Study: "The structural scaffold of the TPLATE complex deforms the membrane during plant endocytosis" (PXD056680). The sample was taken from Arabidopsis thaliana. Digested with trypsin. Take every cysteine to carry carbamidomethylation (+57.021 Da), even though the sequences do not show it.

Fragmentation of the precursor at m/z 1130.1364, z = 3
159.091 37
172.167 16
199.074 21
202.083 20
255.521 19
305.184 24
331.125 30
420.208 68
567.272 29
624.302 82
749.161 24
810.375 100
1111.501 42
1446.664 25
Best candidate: NSEFFDDSNWASAFDTNDDVDSVWGFDASK, very likely, 90%
PTMs: none
Formula: C149H198N36O56
Theoretical neutral mass: 3387.3752 Da
Precursor mass error: +3.6 ppm
Bond coverage: 8 of 29
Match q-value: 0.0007
What each peak is:
810.375 y7
624.302 y6
420.208 y4
1111.501 y10
159.091 imm W
331.125 b3
567.272 y5
305.184 y3
202.083 b2